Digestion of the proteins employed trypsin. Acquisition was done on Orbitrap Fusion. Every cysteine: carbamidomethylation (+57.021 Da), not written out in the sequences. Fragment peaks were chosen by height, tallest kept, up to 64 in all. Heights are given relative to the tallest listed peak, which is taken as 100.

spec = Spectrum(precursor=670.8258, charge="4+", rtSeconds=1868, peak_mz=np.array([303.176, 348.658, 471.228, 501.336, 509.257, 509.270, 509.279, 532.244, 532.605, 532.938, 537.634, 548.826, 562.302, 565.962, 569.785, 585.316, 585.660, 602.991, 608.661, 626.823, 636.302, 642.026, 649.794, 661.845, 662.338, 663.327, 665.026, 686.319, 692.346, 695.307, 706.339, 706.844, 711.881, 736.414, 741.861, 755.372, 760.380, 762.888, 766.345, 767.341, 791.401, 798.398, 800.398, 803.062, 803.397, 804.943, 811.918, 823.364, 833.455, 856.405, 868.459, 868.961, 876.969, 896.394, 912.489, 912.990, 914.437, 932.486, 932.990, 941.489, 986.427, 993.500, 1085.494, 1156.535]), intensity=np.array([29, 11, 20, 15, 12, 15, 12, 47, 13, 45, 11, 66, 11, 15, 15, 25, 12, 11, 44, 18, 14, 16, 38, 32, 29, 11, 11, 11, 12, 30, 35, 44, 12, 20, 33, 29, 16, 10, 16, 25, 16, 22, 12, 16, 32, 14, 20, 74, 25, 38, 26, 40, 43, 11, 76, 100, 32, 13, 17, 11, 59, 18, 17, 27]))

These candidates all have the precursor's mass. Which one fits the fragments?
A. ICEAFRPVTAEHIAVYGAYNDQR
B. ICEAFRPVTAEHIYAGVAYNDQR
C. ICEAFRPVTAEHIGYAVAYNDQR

A.

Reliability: 99%
Ions assigned: y_2 = 303.176 | y_4 = 532.244 | y_5 = 695.307 | y_6 = 766.345 | y_7 = 823.364 | y_8 = 986.427 | y_9 = 1085.494 | y_10 = 1156.535 | y_21 3+ = 803.062 | y_22 3+ = 856.405 | b_12 2+ = 706.339 | b_12 3+ = 471.228 | b_13 2+ = 762.888 | b_14 2+ = 798.398 | b_14 3+ = 532.605 | b_18 2+ = 993.500 | b_12 2+ isotope = 706.844 | y_21 3+ isotope = 803.397